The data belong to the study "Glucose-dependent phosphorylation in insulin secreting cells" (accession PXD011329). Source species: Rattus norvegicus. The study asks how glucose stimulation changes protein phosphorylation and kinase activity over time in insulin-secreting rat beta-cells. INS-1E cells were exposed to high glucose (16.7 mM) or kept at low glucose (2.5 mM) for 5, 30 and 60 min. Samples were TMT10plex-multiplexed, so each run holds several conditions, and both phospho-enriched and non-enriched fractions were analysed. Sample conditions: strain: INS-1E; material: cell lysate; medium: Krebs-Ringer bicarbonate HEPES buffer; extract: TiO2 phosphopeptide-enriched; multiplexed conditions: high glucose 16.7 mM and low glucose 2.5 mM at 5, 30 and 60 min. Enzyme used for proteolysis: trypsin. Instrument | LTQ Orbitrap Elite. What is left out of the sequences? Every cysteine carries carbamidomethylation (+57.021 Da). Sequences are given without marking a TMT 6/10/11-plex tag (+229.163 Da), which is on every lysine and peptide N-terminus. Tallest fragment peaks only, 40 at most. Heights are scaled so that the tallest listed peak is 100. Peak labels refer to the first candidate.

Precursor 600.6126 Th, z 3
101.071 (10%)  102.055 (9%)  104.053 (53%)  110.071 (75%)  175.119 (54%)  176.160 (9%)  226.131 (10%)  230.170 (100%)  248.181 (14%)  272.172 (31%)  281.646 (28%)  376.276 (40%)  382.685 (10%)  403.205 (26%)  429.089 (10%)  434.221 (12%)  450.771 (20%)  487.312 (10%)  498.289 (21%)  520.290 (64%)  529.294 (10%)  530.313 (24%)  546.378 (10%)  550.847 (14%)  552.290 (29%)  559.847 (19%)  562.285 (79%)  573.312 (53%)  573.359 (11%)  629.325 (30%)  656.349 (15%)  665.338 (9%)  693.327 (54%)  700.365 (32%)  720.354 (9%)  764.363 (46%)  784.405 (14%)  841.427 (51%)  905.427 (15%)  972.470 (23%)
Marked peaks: 175.119 is y1 +R; 403.205 is y3 +NN; 573.312 is y5 +GI; 905.427 is y9; 562.285 is b3 +M[+15.9949]GQ; 693.327 is b4 +M; 764.363 is b5 +A; 656.349 is y6-CH4SO; 784.405 is y8-CH4SO; 841.427 is y9-CH4SO; 972.470 is y10-CH4SO; 498.289 is b3-CH4SO; 629.325 is b4-CH4SO; 700.365 is b5-CH4SO; 101.071 is Imm-Q; 104.053 is Imm-M; 230.170 is tag ion
Candidate: M[+15.9949]GQMAMGGAM[+15.9949]GINNR
Est. probability: 98%
Modifications: oxidation on M1 and oxidation on M10; Molecular formula: C67[13C]4H123N22[15N]O23S4; Explained intensity: 59%; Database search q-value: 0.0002; Residues the ladder does not order: M1-Q3, G7-M10, G11-I12